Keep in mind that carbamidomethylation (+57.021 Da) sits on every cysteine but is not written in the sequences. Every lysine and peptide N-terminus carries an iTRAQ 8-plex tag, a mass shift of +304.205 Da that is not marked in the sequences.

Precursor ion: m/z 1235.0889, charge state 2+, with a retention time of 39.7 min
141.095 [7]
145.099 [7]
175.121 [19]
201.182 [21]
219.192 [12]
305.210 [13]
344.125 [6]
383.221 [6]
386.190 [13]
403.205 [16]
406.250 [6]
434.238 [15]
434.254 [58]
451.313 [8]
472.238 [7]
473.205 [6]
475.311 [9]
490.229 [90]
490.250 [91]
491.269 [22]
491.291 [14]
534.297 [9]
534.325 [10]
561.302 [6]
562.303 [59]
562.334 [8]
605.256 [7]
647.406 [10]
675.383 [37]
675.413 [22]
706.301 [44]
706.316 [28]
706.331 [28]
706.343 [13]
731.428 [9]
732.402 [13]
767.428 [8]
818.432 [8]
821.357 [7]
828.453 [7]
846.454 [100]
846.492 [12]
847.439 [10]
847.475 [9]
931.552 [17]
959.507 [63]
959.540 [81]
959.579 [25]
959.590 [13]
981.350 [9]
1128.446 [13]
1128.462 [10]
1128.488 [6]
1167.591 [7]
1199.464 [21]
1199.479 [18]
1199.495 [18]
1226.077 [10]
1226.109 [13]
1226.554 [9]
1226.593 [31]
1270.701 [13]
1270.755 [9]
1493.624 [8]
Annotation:
y1	175.121
y3	403.205
y4	490.250
y6	706.316
y7	821.357
y9	1128.446
y10	1199.479
b1	434.254
b2	491.269
b3	562.303
b6	846.454
b7	959.540
b10	1270.755
y3-NH3	386.190
y4-H2O	472.238
y13-NH3	1493.624
b6-H2O	828.453
a3	534.325
a7	931.552
p-H2O^2	1226.109
p-NH3^2	1226.593
tag ion	305.210
Possible identities:
- EGALGNIPTIAFCDTDSPMR - 0.99
Modified residues: only the fixed ones | Elemental formula: C98[13C]7H169N28[15N]O35S2 | Monoisotopic mass: 2468.1982 Da | Share of listed intensity explained: 49% | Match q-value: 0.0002 | Measured neutral mass: 2468.163 Da | Stretches of unproven order: L4-N6, P8-I10, F12-C13, T15-D16, P18-M19

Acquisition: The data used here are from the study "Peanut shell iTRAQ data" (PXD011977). Sample species: Arachis hypogaea. Conditions of this sample: run type: fraction series; material: shell; extract: high-pH reversed-phase peptide fraction; itraq channels: mixed treatment conditions. Proteolysis: trypsin. Instrument used: TripleTOF 5600.